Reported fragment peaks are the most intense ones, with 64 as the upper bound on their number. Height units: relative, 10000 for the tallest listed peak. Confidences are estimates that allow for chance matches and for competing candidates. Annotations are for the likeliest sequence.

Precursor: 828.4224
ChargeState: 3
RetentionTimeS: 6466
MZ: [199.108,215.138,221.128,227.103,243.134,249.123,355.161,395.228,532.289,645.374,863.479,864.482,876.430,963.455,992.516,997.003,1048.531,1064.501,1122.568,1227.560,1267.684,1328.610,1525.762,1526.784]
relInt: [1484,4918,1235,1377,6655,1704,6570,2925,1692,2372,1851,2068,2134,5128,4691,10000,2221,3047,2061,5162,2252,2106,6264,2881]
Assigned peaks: 199.108 is int TP, 215.138 is a2, 221.128 is int FT-CO, 227.103 is int PE, 243.134 is b2, 249.123 is int FT, 355.161 is int PEQ, 532.289 is y4, 645.374 is y5, 863.479 is y7, 992.516 is y8, 997.003 is y16^2, 1267.684 is y10, 1525.762 is y12
Assignment: IEFTPEQIEEFKEAFLLFD[-18.0106]R
Confidence: 0.35
Precursor neutral mass: 2482.245 Da

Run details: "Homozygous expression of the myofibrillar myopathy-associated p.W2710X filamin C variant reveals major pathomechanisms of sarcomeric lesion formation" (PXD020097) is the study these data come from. The biological material was derived from Mus musculus. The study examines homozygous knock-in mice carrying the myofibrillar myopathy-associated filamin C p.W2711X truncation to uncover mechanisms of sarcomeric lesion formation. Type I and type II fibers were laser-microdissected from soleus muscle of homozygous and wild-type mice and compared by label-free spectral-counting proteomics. For digestion, trypsin was used. Measured on Q Exactive.